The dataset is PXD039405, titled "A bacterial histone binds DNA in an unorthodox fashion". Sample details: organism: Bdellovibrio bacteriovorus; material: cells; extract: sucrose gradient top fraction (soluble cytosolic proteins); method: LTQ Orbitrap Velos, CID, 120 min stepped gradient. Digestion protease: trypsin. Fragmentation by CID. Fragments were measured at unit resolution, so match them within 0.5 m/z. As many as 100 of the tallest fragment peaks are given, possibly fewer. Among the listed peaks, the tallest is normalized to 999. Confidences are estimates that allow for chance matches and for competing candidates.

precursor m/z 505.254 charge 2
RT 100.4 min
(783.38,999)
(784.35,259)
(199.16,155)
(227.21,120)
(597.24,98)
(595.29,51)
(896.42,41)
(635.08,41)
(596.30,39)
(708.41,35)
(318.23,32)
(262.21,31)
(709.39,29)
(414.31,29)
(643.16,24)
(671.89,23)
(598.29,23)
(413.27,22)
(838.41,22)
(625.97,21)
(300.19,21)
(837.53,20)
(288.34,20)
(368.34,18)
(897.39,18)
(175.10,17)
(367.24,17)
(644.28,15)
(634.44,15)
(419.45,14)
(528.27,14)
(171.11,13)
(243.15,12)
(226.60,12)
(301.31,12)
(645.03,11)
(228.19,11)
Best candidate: LLWDDGYK
Posterior probability: 0.99
PTMs: none; Explained intensity: 75%; Bond coverage: 5 of 7; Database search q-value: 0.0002; Source protein: Phytoene dehydrogenase (B9G79_10360, A0A1Z3N937); Residues: 92-99; Observed mass: 1008.493 Da; Residues whose order the peaks leave open: G6-K8
Fragment annotation: 783.38 y6 | 784.35 y6 iso1 | 199.16 a2 | 227.21 b2 | 597.24 y5 | 896.42 y7 | 598.29 y5 iso1 | 413.27 b3 | 897.39 y7 iso1 | 367.24 y3 | 528.27 b4